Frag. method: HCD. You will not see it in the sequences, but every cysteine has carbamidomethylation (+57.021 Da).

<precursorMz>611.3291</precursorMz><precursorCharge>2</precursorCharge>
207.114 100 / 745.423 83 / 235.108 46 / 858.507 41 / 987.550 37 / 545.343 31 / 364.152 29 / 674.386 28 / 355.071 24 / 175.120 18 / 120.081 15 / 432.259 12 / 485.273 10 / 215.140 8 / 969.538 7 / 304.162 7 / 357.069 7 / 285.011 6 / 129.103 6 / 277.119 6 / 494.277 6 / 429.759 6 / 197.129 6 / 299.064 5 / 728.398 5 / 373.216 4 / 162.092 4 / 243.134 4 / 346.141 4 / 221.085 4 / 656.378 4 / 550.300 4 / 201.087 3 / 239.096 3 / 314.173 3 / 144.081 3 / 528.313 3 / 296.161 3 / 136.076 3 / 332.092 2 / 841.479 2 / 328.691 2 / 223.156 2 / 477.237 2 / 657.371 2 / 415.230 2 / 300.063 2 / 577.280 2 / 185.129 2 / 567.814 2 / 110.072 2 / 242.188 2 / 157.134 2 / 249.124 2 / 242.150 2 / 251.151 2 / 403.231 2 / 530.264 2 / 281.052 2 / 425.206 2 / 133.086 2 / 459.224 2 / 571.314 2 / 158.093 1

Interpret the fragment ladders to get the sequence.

Taking the precursor at m/z 611.3291 with its charge of 2+, we get a neutral mass of 1220.644 Da.

For the y series, read from the C-terminus and start from water plus a proton (19.018):
y1 175.120: +156.102 = R
y2 304.162: +129.042 = E
y3 432.259: +128.097 = K
y4 545.343: +113.084 = L/I
y5 674.386: +129.043 = E
y6 745.423: +71.037 = A
y7 858.507: +113.084 = L/I
y8 987.550: +129.043 = E
Interval from the last y ion to the full peptide (MH+): 234.10 = a gap (could be A + Y, or F + S, or H + P, in either order)

From a start of one proton (1.007), the b ions read from the N-terminal end:
b2 235.108: +234.101 = a gap (could be A + Y, or F + S, or H + P, in either order)
b3 364.152: +129.044 = E
b4 477.237: +113.085 = L/I

That gives [234.101 Da]ELAELKER; these steps do not settle the rest. Mass does not tell L from I, so L stands for either.

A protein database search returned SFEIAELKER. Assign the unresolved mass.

- SF: calculated 234.100, observed 234.101
The whole peptide comes to 1220.640 Da, against 1220.644 measured.

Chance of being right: 0.99
Identified fragments: 207.11 is a2+, 745.42 is y6+, 235.11 is b2+, 858.51 is y7+, 987.55 is y8+, 545.34 is y4+, 364.15 is b3+, 674.39 is y5+, 175.12 is y1+, 120.08 is imm F, 432.26 is y3+, 485.27 is y8-H2O++, 215.14 is internal EI-CO, 969.54 is y8-H2O+, 304.16 is y2+, 277.12 is internal FE, 494.28 is y8++, 429.76 is y7++, 728.40 is y6-NH3+, 373.22 is y6++, 243.13 is internal EI, 346.14 is b3-H2O+, 656.38 is y5-H2O+, 201.09 is internal AE, 314.17 is internal EIA, 528.31 is y4-NH3+, 296.16 is internal EIA-H2O, 841.48 is y7-NH3+, 328.69 is y5-H2O++, 477.24 is b4+, 415.23 is y3-NH3+, 185.13 is internal IA, 567.81 is y9++, 242.19 is internal LK, 157.13 is internal IA-CO, 249.12 is internal FE-CO, 530.26 is b5-H2O+, 459.22 is b4-H2O+, 158.09 is y1-NH3+